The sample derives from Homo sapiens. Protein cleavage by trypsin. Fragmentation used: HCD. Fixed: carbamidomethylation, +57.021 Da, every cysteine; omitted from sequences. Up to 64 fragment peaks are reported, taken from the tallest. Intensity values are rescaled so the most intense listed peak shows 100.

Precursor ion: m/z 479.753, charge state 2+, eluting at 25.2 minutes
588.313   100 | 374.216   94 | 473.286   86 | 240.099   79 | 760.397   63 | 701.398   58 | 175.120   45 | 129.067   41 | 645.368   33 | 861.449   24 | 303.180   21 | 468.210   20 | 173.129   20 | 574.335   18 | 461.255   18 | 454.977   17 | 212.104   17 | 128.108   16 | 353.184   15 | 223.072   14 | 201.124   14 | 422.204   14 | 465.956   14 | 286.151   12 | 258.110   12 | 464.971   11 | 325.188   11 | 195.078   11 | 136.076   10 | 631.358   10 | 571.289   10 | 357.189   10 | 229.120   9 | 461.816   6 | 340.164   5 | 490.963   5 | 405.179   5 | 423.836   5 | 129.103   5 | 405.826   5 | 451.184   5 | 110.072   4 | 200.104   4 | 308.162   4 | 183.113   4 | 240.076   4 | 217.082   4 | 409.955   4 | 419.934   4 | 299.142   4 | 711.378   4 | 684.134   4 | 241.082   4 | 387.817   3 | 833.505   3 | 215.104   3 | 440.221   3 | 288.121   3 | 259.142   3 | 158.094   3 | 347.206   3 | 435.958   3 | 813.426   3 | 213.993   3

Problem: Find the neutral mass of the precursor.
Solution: 957.491 Da, the result of (m/z minus 1.00728) times 2.

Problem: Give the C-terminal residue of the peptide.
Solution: That is arginine (R).

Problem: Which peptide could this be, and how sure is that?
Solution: EQLDVAQR
Posterior probability: 0.99

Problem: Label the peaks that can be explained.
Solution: y_5 = 588.313; y_3 = 374.216; y_4 = 473.286; b_2-18 = 240.099; y_6 = 701.398; y_1 = 175.120; y_2 = 303.180; b_4-18 = 468.210; b_3-18 = 353.184; internal-LD-28 = 201.124; y_2-17 = 286.151; b_2 = 258.110; y_5-17 = 571.289; y_3-17 = 357.189; internal-LD = 229.120; internal-AQ = 200.104; b_2-17 = 241.082; internal-DV = 215.104; y_1-17 = 158.094